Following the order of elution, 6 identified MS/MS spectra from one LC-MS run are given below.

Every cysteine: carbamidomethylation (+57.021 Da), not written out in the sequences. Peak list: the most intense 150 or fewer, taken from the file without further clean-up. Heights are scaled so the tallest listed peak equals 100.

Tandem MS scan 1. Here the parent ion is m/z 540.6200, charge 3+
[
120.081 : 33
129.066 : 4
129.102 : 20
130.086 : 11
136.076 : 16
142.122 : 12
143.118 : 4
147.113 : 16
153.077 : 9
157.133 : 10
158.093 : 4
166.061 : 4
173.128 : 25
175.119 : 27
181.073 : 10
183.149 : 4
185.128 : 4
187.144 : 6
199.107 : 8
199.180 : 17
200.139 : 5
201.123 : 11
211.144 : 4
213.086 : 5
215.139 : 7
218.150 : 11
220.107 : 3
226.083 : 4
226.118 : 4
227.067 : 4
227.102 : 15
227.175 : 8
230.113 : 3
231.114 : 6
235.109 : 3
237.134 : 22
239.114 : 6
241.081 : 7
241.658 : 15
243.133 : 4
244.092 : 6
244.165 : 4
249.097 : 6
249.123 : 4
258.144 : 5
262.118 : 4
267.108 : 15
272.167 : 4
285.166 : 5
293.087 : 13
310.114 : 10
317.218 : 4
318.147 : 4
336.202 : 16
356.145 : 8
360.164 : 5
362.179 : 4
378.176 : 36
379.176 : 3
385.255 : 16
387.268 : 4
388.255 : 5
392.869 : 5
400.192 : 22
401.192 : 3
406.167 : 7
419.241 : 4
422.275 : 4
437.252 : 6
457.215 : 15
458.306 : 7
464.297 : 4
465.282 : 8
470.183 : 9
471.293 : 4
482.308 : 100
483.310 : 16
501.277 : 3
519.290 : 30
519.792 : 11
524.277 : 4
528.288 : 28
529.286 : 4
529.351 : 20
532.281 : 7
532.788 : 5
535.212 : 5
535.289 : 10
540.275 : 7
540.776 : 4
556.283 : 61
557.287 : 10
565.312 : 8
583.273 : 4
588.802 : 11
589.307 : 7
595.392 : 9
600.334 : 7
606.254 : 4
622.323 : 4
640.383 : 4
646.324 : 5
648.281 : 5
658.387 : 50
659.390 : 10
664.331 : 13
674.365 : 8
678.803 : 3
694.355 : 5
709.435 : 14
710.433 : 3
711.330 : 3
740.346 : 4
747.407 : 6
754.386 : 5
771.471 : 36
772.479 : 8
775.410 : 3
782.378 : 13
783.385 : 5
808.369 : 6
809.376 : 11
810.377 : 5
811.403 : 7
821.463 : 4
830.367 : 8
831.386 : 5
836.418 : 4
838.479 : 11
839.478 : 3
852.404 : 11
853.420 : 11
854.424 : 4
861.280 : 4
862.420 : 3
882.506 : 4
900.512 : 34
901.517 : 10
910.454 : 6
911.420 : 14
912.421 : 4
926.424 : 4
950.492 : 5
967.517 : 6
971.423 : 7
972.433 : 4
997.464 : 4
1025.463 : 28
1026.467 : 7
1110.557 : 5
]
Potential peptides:
1. RQN(+0.98)GVPEENLPPIR - 98%
Mods: deamidation on N3
Interpreted peaks: 175.119 is y1 | 385.255 is y3 | 482.308 is y4 | 241.658 is y4(2+) | 595.392 is y5 | 709.435 is y6 | 838.479 is y7 | 967.517 is y8 | 285.166 is b2 | 400.192 is b3 | 457.215 is b4 | 556.283 is b5 | 782.378 is b7 | 911.420 is b8 | 1025.463 is b9 | 158.093 is y1-NH3 | 464.297 is y4-H2O | 465.282 is y4-NH3 | 950.492 is y8-NH3 | 524.277 is y9-NH3(2+) | 220.107 is b4-H2O(2+) | 528.288 is a5 | 754.386 is a7 | 997.464 is a9 | 356.145 is internal-PEE | 583.273 is internal-PEENL | 401.192 is b3+i | 483.310 is y4+i | 557.287 is b5+i | 710.433 is y6+i | 783.385 is b7+i | 839.478 is y7+i | 912.421 is b8+i | 1026.467 is b9+i

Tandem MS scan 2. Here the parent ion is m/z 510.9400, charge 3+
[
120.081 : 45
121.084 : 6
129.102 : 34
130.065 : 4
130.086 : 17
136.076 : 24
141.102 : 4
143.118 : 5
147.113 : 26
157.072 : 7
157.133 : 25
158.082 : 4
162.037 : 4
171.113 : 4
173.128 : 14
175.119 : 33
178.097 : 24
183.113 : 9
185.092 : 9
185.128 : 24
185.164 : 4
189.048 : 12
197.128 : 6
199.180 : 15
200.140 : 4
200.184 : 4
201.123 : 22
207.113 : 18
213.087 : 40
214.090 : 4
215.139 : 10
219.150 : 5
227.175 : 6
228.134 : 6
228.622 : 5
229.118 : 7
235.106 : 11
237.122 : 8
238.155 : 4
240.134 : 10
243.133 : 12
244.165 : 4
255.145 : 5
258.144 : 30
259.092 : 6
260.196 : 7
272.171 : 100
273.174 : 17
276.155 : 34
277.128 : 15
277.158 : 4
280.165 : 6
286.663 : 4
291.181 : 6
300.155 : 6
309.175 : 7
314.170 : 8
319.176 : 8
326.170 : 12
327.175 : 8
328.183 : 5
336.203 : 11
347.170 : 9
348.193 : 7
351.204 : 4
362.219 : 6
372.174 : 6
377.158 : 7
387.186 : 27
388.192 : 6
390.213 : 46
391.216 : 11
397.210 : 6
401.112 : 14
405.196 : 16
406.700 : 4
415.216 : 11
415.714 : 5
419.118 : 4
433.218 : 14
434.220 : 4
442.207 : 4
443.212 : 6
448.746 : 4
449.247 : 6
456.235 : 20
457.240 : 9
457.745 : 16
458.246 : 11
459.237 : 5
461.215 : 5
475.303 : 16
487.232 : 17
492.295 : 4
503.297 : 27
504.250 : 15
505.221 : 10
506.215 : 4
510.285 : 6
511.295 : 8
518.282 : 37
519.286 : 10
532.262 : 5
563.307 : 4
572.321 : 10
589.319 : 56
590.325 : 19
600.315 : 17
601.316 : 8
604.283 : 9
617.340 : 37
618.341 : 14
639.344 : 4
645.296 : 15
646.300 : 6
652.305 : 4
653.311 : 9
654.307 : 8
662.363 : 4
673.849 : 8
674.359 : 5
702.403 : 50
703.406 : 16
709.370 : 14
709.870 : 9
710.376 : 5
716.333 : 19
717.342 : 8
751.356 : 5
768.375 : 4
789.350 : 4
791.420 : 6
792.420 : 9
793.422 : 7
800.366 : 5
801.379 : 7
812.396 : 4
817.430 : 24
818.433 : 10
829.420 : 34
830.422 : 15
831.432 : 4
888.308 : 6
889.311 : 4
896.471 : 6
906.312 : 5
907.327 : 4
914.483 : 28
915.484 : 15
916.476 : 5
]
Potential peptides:
1. (+42.01)-LAYINPDLALEEK - 98%
Mods: acetylation on the N-terminus
Interpreted peaks: 147.113 is y1 | 276.155 is y2 | 405.196 is y3 | 518.282 is y4 | 589.319 is y5 | 702.403 is y6 | 817.430 is y7 | 914.483 is y8 | 457.745 is y8(2+) | 129.102 is y1-H2O | 130.086 is y1-NH3 | 258.144 is y2-H2O | 387.186 is y3-H2O | 896.471 is y8-H2O | 300.155 is internal-DLA | 314.170 is internal-ALE | 326.170 is internal-PDL | 348.193 is internal-AYI | 372.174 is internal-LEE | 397.210 is internal-PDLA | 443.212 is internal-ALEE | 136.076 is Y immonium | 277.158 is y2+i | 388.192 is y3-H2O+i | 458.246 is y8(2+)+i | 519.286 is y4+i | 590.325 is y5+i | 703.406 is y6+i | 818.433 is y7+i | 915.484 is y8+i

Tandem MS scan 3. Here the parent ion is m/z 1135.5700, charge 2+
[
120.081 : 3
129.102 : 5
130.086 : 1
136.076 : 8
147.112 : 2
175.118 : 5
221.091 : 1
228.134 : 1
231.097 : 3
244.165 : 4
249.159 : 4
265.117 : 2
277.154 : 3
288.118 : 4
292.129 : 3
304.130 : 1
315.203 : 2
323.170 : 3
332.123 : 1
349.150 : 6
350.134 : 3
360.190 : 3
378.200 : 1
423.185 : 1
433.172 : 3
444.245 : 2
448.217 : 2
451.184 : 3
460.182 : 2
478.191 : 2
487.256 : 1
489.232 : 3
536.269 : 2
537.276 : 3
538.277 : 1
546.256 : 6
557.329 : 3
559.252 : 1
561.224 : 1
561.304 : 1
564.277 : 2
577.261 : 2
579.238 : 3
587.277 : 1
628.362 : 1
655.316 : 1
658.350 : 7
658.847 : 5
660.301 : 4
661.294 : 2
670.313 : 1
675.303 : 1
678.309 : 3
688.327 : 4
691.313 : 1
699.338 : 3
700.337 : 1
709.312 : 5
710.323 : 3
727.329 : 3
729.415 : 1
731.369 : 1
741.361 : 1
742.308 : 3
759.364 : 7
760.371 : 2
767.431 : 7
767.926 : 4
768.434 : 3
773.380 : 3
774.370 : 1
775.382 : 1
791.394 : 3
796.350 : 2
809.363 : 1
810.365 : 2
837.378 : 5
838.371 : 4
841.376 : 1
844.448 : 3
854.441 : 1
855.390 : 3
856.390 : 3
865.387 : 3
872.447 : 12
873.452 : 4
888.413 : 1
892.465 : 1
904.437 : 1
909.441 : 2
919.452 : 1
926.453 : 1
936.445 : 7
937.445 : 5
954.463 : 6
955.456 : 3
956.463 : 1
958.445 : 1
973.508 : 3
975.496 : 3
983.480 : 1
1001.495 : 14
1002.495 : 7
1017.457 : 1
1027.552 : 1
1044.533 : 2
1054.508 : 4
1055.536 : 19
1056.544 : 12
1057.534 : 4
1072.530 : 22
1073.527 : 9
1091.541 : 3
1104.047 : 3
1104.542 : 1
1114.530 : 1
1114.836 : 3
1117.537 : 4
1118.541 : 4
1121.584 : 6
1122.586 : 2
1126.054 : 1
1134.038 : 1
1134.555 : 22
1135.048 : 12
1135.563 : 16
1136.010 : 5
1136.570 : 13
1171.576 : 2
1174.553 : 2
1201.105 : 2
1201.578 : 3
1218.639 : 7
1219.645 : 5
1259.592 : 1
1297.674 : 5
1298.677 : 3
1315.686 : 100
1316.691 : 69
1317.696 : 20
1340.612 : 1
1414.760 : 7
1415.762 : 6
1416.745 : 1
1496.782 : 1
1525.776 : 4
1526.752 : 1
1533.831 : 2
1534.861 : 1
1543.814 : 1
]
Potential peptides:
1. LYTEGYQVPPGATYTAIEAPK selected as M+1 - 90%
Mods: none
Interpreted peaks: 147.112 is y1 | 244.165 is y2 | 315.203 is y3 | 444.245 is y4 | 557.329 is y5 | 628.362 is y6 | 729.415 is y7 | 1121.584 is y11 | 1218.639 is y12 | 1315.686 is y13 | 658.350 is y13(2+) | 1414.760 is y14 | 277.154 is b2 | 378.200 is b3 | 727.329 is b6 | 855.390 is b7 | 954.463 is b8 | 129.102 is y1-H2O | 130.086 is y1-NH3 | 1297.674 is y13-H2O | 1525.776 is y15-NH3 | 844.448 is y16-H2O(2+) | 360.190 is b3-H2O | 489.232 is b4-H2O | 546.256 is b5-H2O | 709.312 is b6-H2O | 837.378 is b7-H2O | 838.371 is b7-NH3 | 936.445 is b8-H2O | 1259.592 is b12-NH3 | 249.159 is a2 | 699.338 is a6 | 221.091 is internal-GY | 228.134 is internal-QV | 231.097 is internal-TE | 265.117 is internal-YT | 288.118 is internal-TEG | 292.129 is internal-YQ | 323.170 is internal-PPGA | 332.123 is internal-EGY-H2O | 349.150 is internal-GYQ | 350.134 is internal-EGY | 448.217 is internal-GYQV | 451.184 is internal-YTEG | 478.191 is internal-EGYQ | 136.076 is Y immonium | 658.847 is y13(2+)+i | 700.337 is a6+i | 856.390 is b7+i | 937.445 is b8-H2O+i | 1122.586 is y11+i | 1219.645 is y12+i | 1298.677 is y13-H2O+i | 1316.691 is y13+i | 1317.696 is y13+2i | 1415.762 is y14+i

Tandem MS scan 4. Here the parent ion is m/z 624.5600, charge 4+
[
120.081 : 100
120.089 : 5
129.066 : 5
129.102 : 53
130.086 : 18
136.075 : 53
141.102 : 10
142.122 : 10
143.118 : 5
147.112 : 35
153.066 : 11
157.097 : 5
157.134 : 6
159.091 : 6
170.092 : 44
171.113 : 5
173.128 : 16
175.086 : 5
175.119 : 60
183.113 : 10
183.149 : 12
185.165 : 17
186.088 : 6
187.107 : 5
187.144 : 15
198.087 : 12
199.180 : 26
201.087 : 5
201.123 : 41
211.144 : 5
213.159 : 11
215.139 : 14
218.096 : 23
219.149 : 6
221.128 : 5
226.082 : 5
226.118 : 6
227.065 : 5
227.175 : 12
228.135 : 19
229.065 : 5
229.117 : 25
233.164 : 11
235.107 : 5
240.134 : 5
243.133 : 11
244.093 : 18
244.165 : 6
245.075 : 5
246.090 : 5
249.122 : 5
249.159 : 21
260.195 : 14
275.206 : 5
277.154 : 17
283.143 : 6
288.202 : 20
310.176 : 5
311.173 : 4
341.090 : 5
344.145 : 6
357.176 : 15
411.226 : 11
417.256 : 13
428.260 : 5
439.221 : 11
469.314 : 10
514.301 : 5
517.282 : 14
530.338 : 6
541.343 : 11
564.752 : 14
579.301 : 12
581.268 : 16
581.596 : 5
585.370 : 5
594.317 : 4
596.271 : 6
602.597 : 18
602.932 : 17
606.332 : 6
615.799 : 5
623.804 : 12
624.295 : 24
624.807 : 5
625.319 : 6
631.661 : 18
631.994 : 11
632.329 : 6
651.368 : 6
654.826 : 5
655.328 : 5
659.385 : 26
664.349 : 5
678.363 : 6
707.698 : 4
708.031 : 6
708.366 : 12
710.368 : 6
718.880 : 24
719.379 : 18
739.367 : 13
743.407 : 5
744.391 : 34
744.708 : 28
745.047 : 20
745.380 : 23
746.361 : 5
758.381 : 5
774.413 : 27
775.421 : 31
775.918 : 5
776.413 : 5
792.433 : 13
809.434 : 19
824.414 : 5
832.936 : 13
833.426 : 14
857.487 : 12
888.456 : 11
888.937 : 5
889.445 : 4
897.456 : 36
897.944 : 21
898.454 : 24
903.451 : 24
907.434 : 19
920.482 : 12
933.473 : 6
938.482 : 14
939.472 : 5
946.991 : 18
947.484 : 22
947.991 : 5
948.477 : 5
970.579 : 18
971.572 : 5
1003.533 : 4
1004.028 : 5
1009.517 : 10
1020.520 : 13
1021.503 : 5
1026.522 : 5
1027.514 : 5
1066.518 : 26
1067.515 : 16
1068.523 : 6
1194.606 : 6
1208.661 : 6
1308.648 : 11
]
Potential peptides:
1. NMQDLVEDLKNKYEDEINKR selected as M+1 - 90%
Mods: none
Interpreted peaks: 175.119 is y1 | 417.256 is y3 | 530.338 is y4 | 659.385 is y5 | 774.413 is y6 | 903.451 is y7 | 1066.518 is y8 | 1194.606 is y9 | 1308.648 is y10 | 654.826 is y10(2+) | 718.880 is y11(2+) | 775.421 is y12(2+) | 517.282 is y12(3+) | 832.936 is y13(2+) | 897.456 is y14(2+) | 946.991 is y15(2+) | 631.661 is y15(3+) | 1003.533 is y16(2+) | 707.698 is y17(3+) | 246.090 is b2 | 710.368 is y11-NH3(2+) | 824.414 is y13-NH3(2+) | 888.456 is y14-H2O(2+) | 888.937 is y14-NH3(2+) | 938.482 is y15-NH3(2+) | 229.065 is b2-NH3 | 218.096 is a2 | 344.145 is internal-VED | 357.176 is internal-QDL | 136.075 is Y immonium | 631.994 is y15(3+)+i | 632.329 is y15(3+)+2i | 655.328 is y10(2+)+i | 708.031 is y17(3+)+i | 708.366 is y17(3+)+2i | 719.379 is y11(2+)+i | 775.918 is y12(2+)+i | 889.445 is y14-NH3(2+)+i | 947.484 is y15(2+)+i | 947.991 is y15(2+)+2i | 1004.028 is y16(2+)+i | 1067.515 is y8+i | 1068.523 is y8+2i

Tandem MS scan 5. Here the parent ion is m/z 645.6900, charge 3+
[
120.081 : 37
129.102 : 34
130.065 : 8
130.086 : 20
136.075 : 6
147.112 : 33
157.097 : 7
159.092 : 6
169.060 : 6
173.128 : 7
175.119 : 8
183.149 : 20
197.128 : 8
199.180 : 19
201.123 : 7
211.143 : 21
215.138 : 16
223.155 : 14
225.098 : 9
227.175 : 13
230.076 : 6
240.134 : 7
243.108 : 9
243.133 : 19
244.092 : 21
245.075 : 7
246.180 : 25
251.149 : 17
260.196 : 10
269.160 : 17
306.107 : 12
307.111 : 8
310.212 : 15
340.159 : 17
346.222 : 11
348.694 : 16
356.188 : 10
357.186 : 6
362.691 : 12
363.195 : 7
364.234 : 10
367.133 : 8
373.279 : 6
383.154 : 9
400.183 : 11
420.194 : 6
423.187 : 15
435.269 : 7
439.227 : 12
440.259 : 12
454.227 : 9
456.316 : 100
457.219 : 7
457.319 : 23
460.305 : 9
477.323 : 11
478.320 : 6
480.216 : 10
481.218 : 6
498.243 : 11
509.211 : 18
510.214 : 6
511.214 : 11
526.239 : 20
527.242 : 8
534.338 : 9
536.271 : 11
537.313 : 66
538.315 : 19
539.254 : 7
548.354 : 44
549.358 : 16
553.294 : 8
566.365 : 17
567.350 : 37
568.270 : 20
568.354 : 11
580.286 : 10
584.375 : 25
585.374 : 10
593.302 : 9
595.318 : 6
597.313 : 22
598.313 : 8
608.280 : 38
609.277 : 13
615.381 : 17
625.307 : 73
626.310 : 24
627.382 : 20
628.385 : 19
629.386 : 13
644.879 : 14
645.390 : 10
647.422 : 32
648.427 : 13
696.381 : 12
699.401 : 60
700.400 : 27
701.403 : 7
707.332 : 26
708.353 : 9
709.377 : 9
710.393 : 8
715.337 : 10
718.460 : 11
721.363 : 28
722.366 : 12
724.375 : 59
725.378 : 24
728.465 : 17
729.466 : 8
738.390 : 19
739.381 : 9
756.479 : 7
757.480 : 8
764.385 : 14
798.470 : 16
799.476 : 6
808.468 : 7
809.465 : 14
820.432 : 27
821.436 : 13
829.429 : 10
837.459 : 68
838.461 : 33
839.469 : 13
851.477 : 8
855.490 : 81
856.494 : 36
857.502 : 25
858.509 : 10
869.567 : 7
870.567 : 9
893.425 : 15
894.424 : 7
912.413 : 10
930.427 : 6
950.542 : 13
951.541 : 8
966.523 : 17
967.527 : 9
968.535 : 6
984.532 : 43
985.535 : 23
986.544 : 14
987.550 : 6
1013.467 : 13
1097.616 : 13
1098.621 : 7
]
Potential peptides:
1. VPAGNWVLIEGVDQPIVK selected as M+1 - 90%
Mods: none
Interpreted peaks: 147.112 is y1 | 246.180 is y2 | 456.316 is y4 | 584.375 is y5 | 699.401 is y6 | 798.470 is y7 | 855.490 is y8 | 984.532 is y9 | 1097.616 is y10 | 197.128 is b2 | 439.227 is b5 | 625.307 is b6 | 724.375 is b7 | 837.459 is b8 | 950.542 is b9 | 129.102 is y1-H2O | 130.086 is y1-NH3 | 567.350 is y5-NH3 | 966.523 is y9-H2O | 608.280 is b6-NH3 | 820.432 is b8-NH3 | 597.313 is a6 | 696.381 is a7 | 809.465 is a8 | 243.108 is internal-AGN | 310.212 is internal-PIV | 340.159 is internal-PAGN | 400.183 is internal-GVDQ | 454.227 is internal-DQPI | 457.219 is internal-GNWV | 526.239 is internal-PAGNW | 159.092 is W immonium | 457.319 is y4+i | 527.242 is internal-PAGNW+i | 568.354 is y5-NH3+i | 585.374 is y5+i | 598.313 is a6+i | 626.310 is b6+i | 700.400 is y6+i | 701.403 is y6+2i | 725.378 is b7+i | 799.476 is y7+i | 821.436 is b8-NH3+i | 838.461 is b8+i | 839.469 is b8+2i | 856.494 is y8+i | 857.502 is y8+2i | 858.509 is y8+3i | 951.541 is b9+i | 967.527 is y9-H2O+i | 968.535 is y9-H2O+2i | 985.535 is y9+i | 986.544 is y9+2i | 987.550 is y9+3i | 1098.621 is y10+i

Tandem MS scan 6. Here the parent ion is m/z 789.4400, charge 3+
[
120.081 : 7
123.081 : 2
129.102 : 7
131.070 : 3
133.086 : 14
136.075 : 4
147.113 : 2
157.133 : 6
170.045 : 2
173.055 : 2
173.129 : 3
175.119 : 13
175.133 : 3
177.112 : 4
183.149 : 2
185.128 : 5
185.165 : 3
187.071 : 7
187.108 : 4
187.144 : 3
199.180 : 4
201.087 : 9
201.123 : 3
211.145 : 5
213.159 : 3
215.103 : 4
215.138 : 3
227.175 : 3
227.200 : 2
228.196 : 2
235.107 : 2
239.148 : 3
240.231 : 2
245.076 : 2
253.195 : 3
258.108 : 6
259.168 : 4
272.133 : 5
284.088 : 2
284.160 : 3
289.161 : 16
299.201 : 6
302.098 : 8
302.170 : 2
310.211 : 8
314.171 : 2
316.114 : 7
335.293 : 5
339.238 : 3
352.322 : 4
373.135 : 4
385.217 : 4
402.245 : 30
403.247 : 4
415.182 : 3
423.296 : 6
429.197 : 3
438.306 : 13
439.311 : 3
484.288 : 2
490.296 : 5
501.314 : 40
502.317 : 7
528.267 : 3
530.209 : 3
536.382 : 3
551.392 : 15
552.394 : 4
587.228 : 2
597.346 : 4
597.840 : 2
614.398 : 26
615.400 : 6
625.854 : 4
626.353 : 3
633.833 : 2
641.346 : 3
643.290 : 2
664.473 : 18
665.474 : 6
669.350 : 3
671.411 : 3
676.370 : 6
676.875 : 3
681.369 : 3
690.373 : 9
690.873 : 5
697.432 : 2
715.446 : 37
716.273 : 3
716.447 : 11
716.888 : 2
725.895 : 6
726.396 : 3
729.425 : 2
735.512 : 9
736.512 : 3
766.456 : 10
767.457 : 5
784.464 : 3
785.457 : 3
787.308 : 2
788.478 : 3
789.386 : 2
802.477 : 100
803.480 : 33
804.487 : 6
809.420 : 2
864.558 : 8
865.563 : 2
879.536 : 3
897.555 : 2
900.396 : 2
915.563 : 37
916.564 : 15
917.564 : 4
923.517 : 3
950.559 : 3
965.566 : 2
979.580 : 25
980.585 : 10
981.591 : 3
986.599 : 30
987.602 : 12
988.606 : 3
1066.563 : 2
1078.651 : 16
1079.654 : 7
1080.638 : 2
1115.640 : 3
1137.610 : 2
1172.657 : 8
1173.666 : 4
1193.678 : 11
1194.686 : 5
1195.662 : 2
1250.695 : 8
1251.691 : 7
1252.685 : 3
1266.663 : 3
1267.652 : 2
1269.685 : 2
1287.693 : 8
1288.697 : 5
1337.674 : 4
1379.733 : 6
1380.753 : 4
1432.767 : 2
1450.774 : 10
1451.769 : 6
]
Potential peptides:
1. KPLVIIAEDVDGEALSTLVLNR selected as M+1 - 90%
Mods: none
Interpreted peaks: 175.119 is y1 | 289.161 is y2 | 402.245 is y3 | 501.314 is y4 | 614.398 is y5 | 715.446 is y6 | 802.477 is y7 | 915.563 is y8 | 986.599 is y9 | 1115.640 is y10 | 1172.657 is y11 | 1287.693 is y12 | 676.370 is y19(3+) | 339.238 is b3 | 438.306 is b4 | 551.392 is b5 | 664.473 is b6 | 735.512 is b7 | 864.558 is b8 | 979.580 is b9 | 490.296 is b9(2+) | 1078.651 is b10 | 1193.678 is b11 | 597.346 is b11(2+) | 1250.695 is b12 | 625.854 is b12(2+) | 1379.733 is b13 | 690.373 is b13(2+) | 1450.774 is b14 | 725.895 is b14(2+) | 272.133 is y2-NH3 | 385.217 is y3-NH3 | 484.288 is y4-NH3 | 697.432 is y6-H2O | 784.464 is y7-H2O | 785.457 is y7-NH3 | 897.555 is y8-H2O | 1269.685 is y12-H2O | 211.145 is b4-NH3(2+) | 681.369 is b13-H2O(2+) | 1432.767 is b14-H2O | 716.888 is b14-H2O(2+) | 157.133 is internal-IA-CO | 173.055 is internal-DG | 173.129 is internal-LS-CO | 185.128 is internal-IA | 185.165 is internal-LV-CO | 187.071 is internal-GE | 187.108 is internal-DV-CO | 187.144 is internal-TL-CO | 199.180 is internal-II-CO | 201.087 is internal-AE | 201.123 is internal-LS | 213.159 is internal-LV | 215.103 is internal-DV | 215.138 is internal-TL | 227.175 is internal-II | 245.076 is internal-ED | 258.108 is internal-GEA | 284.088 is internal-DGE-H2O | 284.160 is internal-LST-H2O | 302.098 is internal-DGE | 302.170 is internal-LST | 310.211 is internal-PLV | 314.171 is internal-IAE | 316.114 is internal-AED | 373.135 is internal-DGEA | 415.182 is internal-AEDV | 423.296 is internal-PLVI | 429.197 is internal-IAED | 536.382 is internal-PLVII | 403.247 is y3+i | 439.311 is b4+i | 502.317 is y4+i | 552.394 is b5+i | 615.400 is y5+i | 626.353 is b12(2+)+i | 665.474 is b6+i | 690.873 is b13(2+)+i | 716.447 is y6+i | 726.396 is b14(2+)+i | 736.512 is b7+i | 803.480 is y7+i | 804.487 is y7+2i | 865.563 is b8+i | 916.564 is y8+i | 917.564 is y8+2i | 980.585 is b9+i | 981.591 is b9+2i | 987.602 is y9+i | 988.606 is y9+2i | 1079.654 is b10+i | 1173.666 is y11+i | 1194.686 is b11+i | 1251.691 is b12+i | 1252.685 is b12+2i | 1288.697 is y12+i | 1451.769 is b14+i

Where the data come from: Organism(s): Homo sapiens. Conditions of this sample: run type: fraction series; strain: HEK293; material: cells; dose: 250 µg peptide; fraction: 03. Cleaved with trypsin. Fragmented by HCD.